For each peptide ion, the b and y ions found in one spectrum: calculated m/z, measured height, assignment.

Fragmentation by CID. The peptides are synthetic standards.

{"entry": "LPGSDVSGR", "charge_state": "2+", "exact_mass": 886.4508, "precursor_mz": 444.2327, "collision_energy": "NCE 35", "data": {"175.119": [3, "y1"], "209.624": [1, "y4++"], "211.144": [33, "b2"], "232.140": [4, "y2"], "267.138": [1, "y5++"], "268.166": [5, "b3"], "310.654": [1, "y6++"], "319.172": [25, "y3"], "339.164": [3, "y7++"], "355.198": [9, "b4"], "387.691": [999, "y8++"], "418.241": [49, "y4"], "470.225": [24, "b5"], "533.268": [31, "y5"], "569.293": [5, "b6"], "620.300": [24, "y6"], "656.325": [1, "b7"], "677.321": [196, "y7"], "713.346": [1, "b8"], "774.374": [55, "y8"]}}

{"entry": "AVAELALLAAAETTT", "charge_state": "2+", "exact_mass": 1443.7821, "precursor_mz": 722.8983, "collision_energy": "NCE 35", "data": {"221.113": [10, "y2"], "242.150": [12, "b3"], "322.161": [28, "y3"], "371.193": [35, "b4"], "451.203": [95, "y4"], "484.277": [51, "b5"], "522.241": [150, "y5"], "555.314": [81, "b6"], "593.278": [267, "y6"], "664.315": [999, "y7"], "668.398": [235, "b7"], "777.399": [184, "y8"], "781.482": [381, "b8"], "852.519": [401, "b9"], "890.483": [128, "y9"], "923.556": [265, "b10"], "961.520": [68, "y10"], "994.593": [222, "b11"], "1074.604": [69, "y11"], "1123.636": [101, "b12"], "1203.647": [12, "y12"], "1224.683": [49, "b13"], "1274.684": [7, "y13"], "1325.731": [47, "b14"]}}

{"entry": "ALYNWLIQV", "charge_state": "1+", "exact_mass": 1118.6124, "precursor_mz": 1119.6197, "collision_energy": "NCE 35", "data": {"348.192": [4, "b3"], "359.229": [5, "y3"], "462.235": [17, "b4"], "472.313": [12, "y4"], "648.314": [202, "b5"], "658.392": [66, "y5"], "761.398": [625, "b6"], "772.435": [65, "y6"], "874.482": [999, "b7"], "935.499": [47, "y7"], "1002.541": [746, "b8"], "1048.583": [3, "y8"]}}

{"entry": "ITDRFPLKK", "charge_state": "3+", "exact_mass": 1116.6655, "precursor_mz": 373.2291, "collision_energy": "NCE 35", "data": {"138.108": [25, "y2++"], "147.113": [131, "y1"], "194.650": [8, "y3++"], "215.139": [148, "b2"], "243.176": [85, "y4++"], "275.208": [54, "y2"], "316.710": [141, "y5++"], "317.171": [141, "b5++"], "330.166": [121, "b3"], "365.698": [222, "b6++"], "388.292": [79, "y3"], "394.761": [235, "y6++"], "422.240": [35, "b7++"], "452.274": [716, "y7++"], "485.345": [191, "y4"], "486.267": [278, "b4"], "486.287": [278, "b8++"], "502.798": [999, "y8++"], "632.413": [34, "y5"], "633.336": [46, "b5"], "730.388": [7, "b6"], "843.472": [20, "b7"]}}

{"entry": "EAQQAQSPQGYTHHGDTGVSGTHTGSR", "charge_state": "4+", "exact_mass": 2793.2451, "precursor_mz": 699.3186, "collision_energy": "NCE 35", "data": {"201.087": [1, "b2"], "239.121": [21, "y7+++"], "262.151": [3, "y2"], "268.132": [2, "y8+++"], "279.143": [11, "y5++"], "301.154": [14, "y9+++"], "319.172": [10, "y3"], "320.162": [3, "y10+++"], "329.146": [37, "b3"], "329.667": [37, "y6++"], "358.178": [8, "y7++"], "392.186": [5, "y12+++"], "401.694": [21, "y8++"], "411.194": [5, "y13+++"], "420.220": [38, "y4"], "451.228": [4, "y9++"], "456.880": [33, "y14+++"], "457.204": [33, "b4"], "479.739": [7, "y10++"], "502.566": [18, "y15+++"], "528.241": [77, "b5"], "530.263": [67, "y11++"], "536.249": [47, "y16+++"], "557.279": [29, "y5"], "579.252": [11, "b16+++"], "587.776": [12, "y12++"], "590.603": [16, "y17+++"], "616.287": [32, "y13++"], "631.942": [9, "b18+++"], "656.300": [60, "b6"], "658.327": [29, "y6"], "684.647": [15, "y20+++"], "684.816": [903, "y14++"], "693.975": [1, "b20+++"], "712.982": [7, "b21+++"], "713.821": [999, "b13++"], "715.348": [34, "y7"], "743.332": [34, "b7"], "746.665": [1, "b22+++"], "753.346": [22, "y15++"], "780.023": [904, "y23+++"], "782.350": [15, "b14++"], "792.351": [6, "b23+++"], "802.380": [50, "y8"], "803.869": [36, "y16++"], "826.034": [4, "b24+++"], "840.385": [7, "b8"], "845.041": [1, "b25+++"], "865.396": [38, "y25+++"], "868.375": [18, "b16++"], "885.401": [13, "y17++"], "901.449": [11, "y9"], "918.898": [45, "b17++"], "947.409": [3, "b18++"], "958.470": [8, "y10"], "968.443": [12, "b9"], "977.941": [6, "y19++"], "996.943": [16, "b19++"], "1025.465": [2, "b10"], "1026.468": [92, "y20++"], "1040.459": [26, "b20++"], "1059.518": [11, "y11"], "1069.984": [29, "y21++"], "1119.494": [5, "b22++"], "1134.013": [1, "y22++"], "1169.531": [6, "y23++"], "1174.545": [2, "y12"], "1188.023": [2, "b23++"], "1188.528": [5, "b11"], "1231.566": [4, "y13"], "1233.561": [3, "y24++"], "1238.547": [1, "b24++"], "1297.590": [1, "y25++"], "1368.625": [1, "y14"], "1505.684": [1, "y15"]}}